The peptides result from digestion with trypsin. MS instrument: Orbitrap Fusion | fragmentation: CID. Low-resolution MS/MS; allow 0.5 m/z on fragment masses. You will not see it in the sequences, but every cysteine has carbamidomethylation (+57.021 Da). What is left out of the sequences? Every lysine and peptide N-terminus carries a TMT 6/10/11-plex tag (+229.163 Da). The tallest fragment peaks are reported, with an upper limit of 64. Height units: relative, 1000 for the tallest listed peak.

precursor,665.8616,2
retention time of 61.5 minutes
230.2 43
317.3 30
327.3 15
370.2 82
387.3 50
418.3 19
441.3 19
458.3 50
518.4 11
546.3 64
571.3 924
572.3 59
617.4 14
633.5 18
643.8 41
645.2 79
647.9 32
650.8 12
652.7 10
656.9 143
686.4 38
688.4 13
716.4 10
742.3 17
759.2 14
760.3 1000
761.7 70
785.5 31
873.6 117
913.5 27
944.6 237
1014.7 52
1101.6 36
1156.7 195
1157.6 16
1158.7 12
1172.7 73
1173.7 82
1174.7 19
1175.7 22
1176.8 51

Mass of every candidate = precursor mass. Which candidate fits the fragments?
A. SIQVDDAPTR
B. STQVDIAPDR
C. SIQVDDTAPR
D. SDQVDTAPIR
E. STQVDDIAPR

Option B. Number of matched b and y ions: 5 for A, 15 for B, 5 for C, 3 for D and 11 for E.

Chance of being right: 99%
Peaks accounted for: b1+ = 317.3, y3-NH3+ = 370.2, y3+ = 387.3, y4+ = 458.3, b3+ = 546.3, y5+ = 571.3, y5+ iso1 = 572.3, b4+ = 645.2, prec-H2O++ = 656.9, y6+ = 686.4, b5+ = 760.3, y7+ = 785.5, b6+ = 873.6, y8+ = 913.5, b7+ = 944.6, y9+ = 1014.7, b9+ = 1156.7, b9+ iso1 = 1157.6